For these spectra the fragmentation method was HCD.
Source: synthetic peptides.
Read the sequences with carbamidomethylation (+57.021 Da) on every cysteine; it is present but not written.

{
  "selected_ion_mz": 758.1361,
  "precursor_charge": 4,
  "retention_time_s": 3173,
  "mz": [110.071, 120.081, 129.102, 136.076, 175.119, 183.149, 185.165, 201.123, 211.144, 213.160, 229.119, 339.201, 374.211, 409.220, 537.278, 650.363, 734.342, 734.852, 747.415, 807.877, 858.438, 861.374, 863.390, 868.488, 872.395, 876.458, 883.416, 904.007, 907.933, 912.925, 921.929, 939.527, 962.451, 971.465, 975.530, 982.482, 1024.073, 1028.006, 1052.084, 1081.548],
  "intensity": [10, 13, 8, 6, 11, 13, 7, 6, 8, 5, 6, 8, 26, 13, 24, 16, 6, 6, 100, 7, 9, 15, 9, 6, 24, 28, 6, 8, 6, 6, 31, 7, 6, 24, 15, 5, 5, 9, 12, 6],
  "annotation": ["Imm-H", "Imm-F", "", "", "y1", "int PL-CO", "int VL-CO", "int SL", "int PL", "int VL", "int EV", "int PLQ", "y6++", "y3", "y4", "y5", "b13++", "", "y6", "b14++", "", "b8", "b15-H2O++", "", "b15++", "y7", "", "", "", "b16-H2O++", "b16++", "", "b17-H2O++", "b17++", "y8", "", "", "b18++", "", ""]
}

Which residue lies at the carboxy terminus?
R, arginine.

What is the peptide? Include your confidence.
ESLCGKADPCVLHFEVVLVEPLQSFR (confidence 0.99)